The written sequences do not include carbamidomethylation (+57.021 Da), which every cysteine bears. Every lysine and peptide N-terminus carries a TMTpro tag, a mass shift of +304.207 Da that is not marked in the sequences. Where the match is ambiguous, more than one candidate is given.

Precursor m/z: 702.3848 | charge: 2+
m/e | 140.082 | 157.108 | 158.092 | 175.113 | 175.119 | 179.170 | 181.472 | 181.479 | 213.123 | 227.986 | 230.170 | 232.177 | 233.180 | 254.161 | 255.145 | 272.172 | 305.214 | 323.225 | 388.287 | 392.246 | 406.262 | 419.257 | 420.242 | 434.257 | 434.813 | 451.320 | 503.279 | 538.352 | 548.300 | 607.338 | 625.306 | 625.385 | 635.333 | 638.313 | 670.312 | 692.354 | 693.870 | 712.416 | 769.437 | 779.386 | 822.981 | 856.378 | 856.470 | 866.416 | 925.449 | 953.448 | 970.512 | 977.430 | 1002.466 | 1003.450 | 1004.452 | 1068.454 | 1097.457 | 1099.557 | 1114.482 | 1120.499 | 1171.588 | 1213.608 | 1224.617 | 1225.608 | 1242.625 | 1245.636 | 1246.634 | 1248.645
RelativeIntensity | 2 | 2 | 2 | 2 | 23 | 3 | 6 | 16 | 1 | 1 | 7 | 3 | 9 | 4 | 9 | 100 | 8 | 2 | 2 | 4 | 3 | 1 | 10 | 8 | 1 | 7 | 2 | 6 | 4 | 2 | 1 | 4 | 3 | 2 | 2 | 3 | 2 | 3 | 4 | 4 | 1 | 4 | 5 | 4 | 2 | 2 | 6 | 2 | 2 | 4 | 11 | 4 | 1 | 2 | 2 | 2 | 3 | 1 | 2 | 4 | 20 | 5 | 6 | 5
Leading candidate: ENSGSSSK - 0.99
Modified residues: only the fixed ones | Theoretical neutral mass: 1402.7549 Da | Backbone bonds with an ion: 7 of 7 | Observed mass: 1402.755 Da
Annotated peaks: {"305.214": "cleaved tag", "406.262": "a1", "434.257": "b1", "451.320": "y1", "538.352": "y2", "548.300": "b2", "607.338": "a3", "625.385": "y3", "635.333": "b3", "692.354": "b4", "693.870": "p-NH3(2+)", "712.416": "y4", "769.437": "y5", "779.386": "b5", "856.470": "y6", "866.416": "b6", "925.449": "a7", "953.448": "b7", "970.512": "y7"}

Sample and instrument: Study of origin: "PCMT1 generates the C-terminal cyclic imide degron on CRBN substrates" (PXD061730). The study's record names Homo sapiens and Mus musculus. Recorded for this sample: run type: fraction series; material: hippocampus; tmt channels: wild type and Crbn knockout mice (4 each); fraction: 14. Protease for the digest: trypsin. MS/MS on Orbitrap Eclipse, fragmentation by HCD.